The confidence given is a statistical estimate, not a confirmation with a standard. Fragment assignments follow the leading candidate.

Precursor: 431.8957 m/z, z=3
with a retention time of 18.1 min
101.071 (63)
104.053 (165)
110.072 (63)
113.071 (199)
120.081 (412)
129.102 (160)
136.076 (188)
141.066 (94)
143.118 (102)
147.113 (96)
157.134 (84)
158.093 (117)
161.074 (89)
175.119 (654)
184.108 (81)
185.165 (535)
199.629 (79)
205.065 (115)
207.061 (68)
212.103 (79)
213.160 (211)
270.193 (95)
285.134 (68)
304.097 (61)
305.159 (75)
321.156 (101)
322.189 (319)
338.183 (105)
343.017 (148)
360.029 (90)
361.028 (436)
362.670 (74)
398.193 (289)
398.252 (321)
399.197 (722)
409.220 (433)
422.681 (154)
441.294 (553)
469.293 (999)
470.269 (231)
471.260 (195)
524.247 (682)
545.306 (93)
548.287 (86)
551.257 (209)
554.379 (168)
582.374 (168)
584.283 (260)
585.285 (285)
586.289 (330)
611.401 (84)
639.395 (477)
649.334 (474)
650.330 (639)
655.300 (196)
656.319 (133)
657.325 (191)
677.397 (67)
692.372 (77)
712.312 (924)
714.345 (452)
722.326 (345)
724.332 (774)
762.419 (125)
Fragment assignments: 175.119 y1 +R, 338.183 y2 +Y, 409.220 y3 +A, 524.247 y4 +D, 712.312 y6 +GM, 270.193 b2 +RL, 398.252 b3 +Q, 199.629 b3++, 469.293 b4 +A, 582.374 b5 +L, 639.395 b6 +G, 158.093 y1-NH3, 321.156 y2-NH3, 441.294 a4, 554.379 a5, 611.401 a6, 304.097 int. GMD, 101.071 immonium Q, 104.053 immonium M, 136.076 immonium Y
Top hit: RLQALGMDAYR
Reliability: 99%
PTMs: none | Monoisotopic mass: 1292.6659 Da | Backbone bonds with an ion: 9 of 10 | Source protein: Penicillin-binding protein activator LpoA (lpoA, Q9KUE0) | Protein positions: 550-560 | Taxon: Vibrio cholerae

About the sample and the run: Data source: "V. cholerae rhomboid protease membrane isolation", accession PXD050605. Organism of origin: Vibrio cholerae O1 biovar El Tor str. N16961. Conditions of this sample: strain: N16961; material: membrane fraction; fraction: gel band 10. The peptides come from proteins digested with trypsin. MS/MS acquired on Orbitrap Fusion Lumos.